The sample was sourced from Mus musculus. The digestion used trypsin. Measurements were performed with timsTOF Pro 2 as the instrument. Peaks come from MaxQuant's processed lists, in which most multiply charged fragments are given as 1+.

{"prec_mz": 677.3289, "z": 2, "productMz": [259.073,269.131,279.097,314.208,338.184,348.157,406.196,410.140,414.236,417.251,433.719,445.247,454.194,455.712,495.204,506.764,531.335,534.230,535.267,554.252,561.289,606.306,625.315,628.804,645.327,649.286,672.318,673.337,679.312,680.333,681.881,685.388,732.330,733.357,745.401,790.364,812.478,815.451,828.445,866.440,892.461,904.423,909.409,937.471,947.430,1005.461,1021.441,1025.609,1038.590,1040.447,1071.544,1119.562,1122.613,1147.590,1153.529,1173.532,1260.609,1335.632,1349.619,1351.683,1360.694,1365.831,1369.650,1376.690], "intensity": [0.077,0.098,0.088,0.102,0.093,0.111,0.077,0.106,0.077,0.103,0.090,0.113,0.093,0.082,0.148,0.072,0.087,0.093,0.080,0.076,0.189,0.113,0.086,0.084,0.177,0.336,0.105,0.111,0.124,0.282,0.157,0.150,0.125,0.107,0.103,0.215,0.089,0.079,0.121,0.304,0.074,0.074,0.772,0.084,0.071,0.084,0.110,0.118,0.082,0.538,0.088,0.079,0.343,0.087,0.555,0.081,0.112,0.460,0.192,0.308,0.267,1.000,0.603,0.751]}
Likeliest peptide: VTLMLM[Oxidation]DQGSSR
Assignment confidence: high
PTMs: oxidation on M6
Molecular formula: C54H96N16O20S2
Calculated mass: 1352.6428 Da
Precursor mass error: +0.3 ppm
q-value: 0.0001
Protein match: TNF receptor-associated factor 3 (Traf3, Q60803)
Organism: Mus musculus
Neutral mass: 1352.643 Da
Order not fixed by the main ion series: V1-T2, L5-M6, D7-G9, S10-R12
Assignments: 314.208 b3+; 417.251 a4+; 445.247 b4+; 645.327 precursor-CH4SO++; 649.286 y6+; 732.330 y7-CH4SO+; 909.409 y8+; 1005.461 b9+; 1040.447 y9+; 1153.529 y10+